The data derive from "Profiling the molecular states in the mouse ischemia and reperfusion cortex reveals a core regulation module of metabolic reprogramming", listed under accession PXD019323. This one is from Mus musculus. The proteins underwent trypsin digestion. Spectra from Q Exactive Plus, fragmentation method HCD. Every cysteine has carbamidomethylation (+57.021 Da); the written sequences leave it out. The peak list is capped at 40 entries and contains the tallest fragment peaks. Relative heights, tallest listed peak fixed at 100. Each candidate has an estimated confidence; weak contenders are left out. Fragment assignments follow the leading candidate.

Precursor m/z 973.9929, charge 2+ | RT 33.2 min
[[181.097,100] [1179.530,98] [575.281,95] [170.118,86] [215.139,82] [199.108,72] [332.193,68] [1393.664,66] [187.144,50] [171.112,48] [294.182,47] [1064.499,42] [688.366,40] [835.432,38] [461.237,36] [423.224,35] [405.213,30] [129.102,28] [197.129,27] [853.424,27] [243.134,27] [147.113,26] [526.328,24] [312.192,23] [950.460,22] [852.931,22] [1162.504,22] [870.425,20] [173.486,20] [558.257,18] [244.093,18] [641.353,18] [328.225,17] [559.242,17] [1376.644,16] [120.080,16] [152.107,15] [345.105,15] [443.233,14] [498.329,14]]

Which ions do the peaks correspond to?
Imm-F 120.080, y1-18 129.102, y1 147.113, internal PT-28 171.112, internal PT-18 181.097, internal PT 199.108, a2 215.139, b2 243.134, internal NE 244.093, a3 312.192, internal LK[hydroxyisobutyryl] 328.225, y3 332.193, internal DND 345.105, b4-18 423.224, y4 461.237, internal PTLK[hydroxyisobutyryl] 526.328, y5-17 558.257, y5 575.281, internal PTLK[hydroxyisobutyryl]D 641.353, y6 688.366, y7 835.432, y14(2+) 852.931, y8 950.460, y9 1064.499, y10-17 1162.504, y10 1179.530, y11-17 1376.644, y11 1393.664

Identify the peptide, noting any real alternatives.
ELPTLK[hydroxyisobutyryl]DNDFINEGQK - fairly confident, 90%

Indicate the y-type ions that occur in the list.
y1, y3, y4, y5, y6, y7, y8, y9, y10, y11 and y14.

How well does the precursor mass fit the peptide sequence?
The deviation from the calculated m/z of 973.9889 is +4.1 ppm.